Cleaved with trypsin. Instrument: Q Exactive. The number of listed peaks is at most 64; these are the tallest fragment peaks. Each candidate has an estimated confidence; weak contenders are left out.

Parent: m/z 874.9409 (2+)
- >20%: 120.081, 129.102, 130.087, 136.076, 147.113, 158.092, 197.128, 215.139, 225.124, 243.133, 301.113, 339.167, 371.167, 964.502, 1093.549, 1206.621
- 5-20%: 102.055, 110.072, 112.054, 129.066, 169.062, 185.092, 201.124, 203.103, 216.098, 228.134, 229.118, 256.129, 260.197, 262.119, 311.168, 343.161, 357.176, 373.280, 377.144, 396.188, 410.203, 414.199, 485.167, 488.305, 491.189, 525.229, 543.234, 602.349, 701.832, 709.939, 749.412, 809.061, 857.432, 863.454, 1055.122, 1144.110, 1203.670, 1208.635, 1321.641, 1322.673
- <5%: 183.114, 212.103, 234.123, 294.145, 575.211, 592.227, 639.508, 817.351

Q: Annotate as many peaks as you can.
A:
102.055 a1
120.081 Imm-F
129.102 y1-18
130.087 y1-17
147.113 y1
201.124 internal DL-28
215.139 a2
216.098 internal TN
225.124 b2-18
228.134 internal IN
229.118 internal DL
234.123 internal NF-28
243.133 b2
260.197 y2
262.119 internal NF
301.113 internal NAD
339.167 b3-18
343.161 internal NDL
357.176 b3
373.280 y3
377.144 internal FND
410.203 b4-18
414.199 internal INAD
488.305 y4
491.189 internal NFND
525.229 b5-18
543.234 b5
602.349 y5
749.412 y6
863.454 y7
964.502 y8
1093.549 y9
1206.621 y10
1321.641 y11

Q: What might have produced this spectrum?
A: EINADLETNFNDLLK
Estimated confidence: confident, 99%

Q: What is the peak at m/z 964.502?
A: At m/z 964.502 the ion is y8, which denotes the last 8 residues (TNFNDLLK), charge 1+.

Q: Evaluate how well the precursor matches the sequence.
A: Since the calculated m/z is 874.9387, the error works out to +2.5 ppm.

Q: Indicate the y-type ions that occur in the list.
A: y1, y2, y3, y4, y5, y6, y7, y8, y9, y10 and y11.